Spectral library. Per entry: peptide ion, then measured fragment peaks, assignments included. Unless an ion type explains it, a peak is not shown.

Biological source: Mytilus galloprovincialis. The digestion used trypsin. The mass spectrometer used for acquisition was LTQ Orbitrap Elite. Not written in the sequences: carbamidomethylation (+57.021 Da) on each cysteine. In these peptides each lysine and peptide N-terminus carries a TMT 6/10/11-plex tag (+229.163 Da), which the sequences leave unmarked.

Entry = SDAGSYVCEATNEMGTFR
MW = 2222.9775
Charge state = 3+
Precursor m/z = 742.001
|| m/z || intensité || attribution ||
|| 120.081 || 11.2 || imm(F) ||
|| 133.043 || 15.7 || imm(C(cam)) ||
|| 136.076 || 85.7 || imm(Y) ||
|| 173.093 || 7.3 || int AT ||
|| 175.119 || 13.3 || y1 ||
|| 216.099 || 10.2 || int TN ||
|| 230.170 || 20.6 || intact tag ||
|| 262.086 || 11.3 || int CE-CO ||
|| 290.081 || 11.2 || int CE ||
|| 432.227 || 11.6 || b2 ||
|| 503.266 || 12.6 || b3 ||
|| 560.289 || 22.4 || b4 ||
|| 611.298 || 18.8 || y5 ||
|| 619.324 || 46.4 || a5 ||
|| 629.309 || 32.3 || b5-H2O ||
|| 647.320 || 100.0 || b5 ||
|| 782.388 || 45.2 || a6 ||
|| 792.369 || 12.0 || b6-H2O ||
|| 810.381 || 45.4 || b6 ||
|| 909.452 || 27.1 || b7 ||
|| 955.425 || 16.6 || y8 ||
|| 1026.465 || 14.2 || y9 ||
|| 1137.497 || 8.5 || y10-H2O ||
$$$$
Confidence: 0.99

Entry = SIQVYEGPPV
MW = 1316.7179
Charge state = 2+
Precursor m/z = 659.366
|| m/z || intensité || attribution ||
|| 136.076 || 37.8 || imm(Y) ||
|| 155.081 || 13.4 || int GP ||
|| 215.139 || 40.8 || y2 ||
|| 230.170 || 42.3 || intact tag ||
|| 293.113 || 7.6 || int YE ||
|| 312.192 || 24.1 || y3 ||
|| 317.201 || 27.1 || b1 ||
|| 350.135 || 4.3 || int YEG ||
|| 402.293 || 7.4 || a2 ||
|| 430.286 || 29.2 || b2 ||
|| 530.351 || 9.6 || a3 ||
|| 558.344 || 100.0 || b3 ||
|| 629.419 || 14.6 || a4 ||
|| 657.411 || 64.0 || b4 ||
|| 820.476 || 22.5 || b5 ||
|| 949.518 || 14.4 || b6 ||
|| 1006.535 || 15.4 || b7 ||
$$$$
Confidence: 0.99

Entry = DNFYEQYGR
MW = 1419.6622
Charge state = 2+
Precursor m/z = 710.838
|| m/z || intensité || attribution ||
|| 102.055 || 10.3 || imm(E) ||
|| 112.087 || 9.6 || imm(R-NH3) ||
|| 120.081 || 19.3 || imm(F) ||
|| 136.076 || 100.0 || imm(Y) ||
|| 158.092 || 28.5 || y1-NH3 ||
|| 175.119 || 59.4 || y1 ||
|| 215.115 || 18.9 || y2-NH3 ||
|| 230.170 || 91.2 || intact tag ||
|| 232.141 || 14.7 || y2 ||
|| 345.197 || 35.8 || b1 ||
|| 378.177 || 12.6 || y3-NH3 ||
|| 395.203 || 13.9 || y3 ||
|| 431.245 || 9.0 || a2 ||
|| 459.239 || 49.7 || b2 ||
|| 523.262 || 12.6 || y4 ||
|| 578.313 || 43.5 || a3 ||
|| 606.307 || 79.5 || b3 ||
|| 741.373 || 14.7 || a4 ||
|| 769.367 || 51.7 || b4 ||
|| 815.366 || 16.4 || y6 ||
|| 898.414 || 28.6 || b5 ||
|| 1076.481 || 64.6 || y8 ||
$$$$
Confidence: 0.99

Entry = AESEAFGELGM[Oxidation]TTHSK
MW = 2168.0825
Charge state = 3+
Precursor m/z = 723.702
|| m/z || intensité || attribution ||
|| 102.055 || 11.4 || imm(E) ||
|| 110.071 || 32.7 || imm(H) ||
|| 120.080 || 42.4 || imm(F) ||
|| 187.071 || 8.4 || int GE ||
|| 205.097 || 4.8 || int FG ||
|| 230.170 || 76.9 || intact tag ||
|| 239.113 || 6.3 || int TH ||
|| 273.212 || 9.3 || a1 ||
|| 291.682 || 5.4 || y3-H2O++ ||
|| 301.207 || 9.2 || b1 ||
|| 334.140 || 5.0 || int FGE ||
|| 376.275 || 34.2 || y1 ||
|| 402.256 || 6.4 || a2 ||
|| 430.249 || 20.5 || b2 ||
|| 463.307 || 96.9 || y2 ||
|| 517.280 || 14.4 || b3 ||
|| 582.355 || 4.6 || y3-H2O ||
|| 600.365 || 66.0 || y3 ||
|| 618.329 || 18.2 || a4 ||
|| 646.324 || 68.9 || b4 ||
|| 683.401 || 4.3 || y4-H2O ||
|| 689.366 || 14.6 || a5 ||
|| 701.412 || 25.3 || y4 ||
|| 717.361 || 100.0 || b5 ||
|| 802.461 || 11.3 || y5 ||
|| 836.434 || 15.6 || a6 ||
|| 864.430 || 37.3 || b6 ||
|| 885.495 || 5.7 || y6-CH4SO ||
|| 921.450 || 51.4 || b7 ||
|| 942.519 || 18.3 || y7-CH4SO ||
|| 1022.496 || 29.2 || a8 ||
|| 1050.493 || 71.6 || b8 ||
|| 1163.570 || 13.9 || b9 ||
|| 1220.600 || 7.8 || b10 ||
$$$$
Confidence: 0.99

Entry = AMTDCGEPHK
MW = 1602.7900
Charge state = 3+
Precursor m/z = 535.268
|| m/z || intensité || attribution ||
|| 102.055 || 9.0 || imm(E) ||
|| 110.071 || 89.9 || imm(H) ||
|| 133.042 || 4.5 || imm(C(cam)) ||
|| 230.170 || 100.0 || intact tag ||
|| 273.212 || 8.0 || a1 ||
|| 301.207 || 17.9 || b1 ||
|| 376.276 || 73.7 || y1 ||
|| 404.251 || 5.5 || a2 ||
|| 432.247 || 24.5 || b2 ||
|| 513.334 || 35.5 || y2 ||
|| 515.283 || 6.2 || b3-H2O ||
|| 533.294 || 11.3 || b3 ||
|| 610.387 || 12.0 || y3 ||
|| 648.321 || 34.0 || b4 ||
|| 780.354 || 7.2 || a5 ||
|| 808.349 || 4.2 || b5 ||
|| 865.378 || 8.0 || b6 ||
$$$$
Confidence: 0.99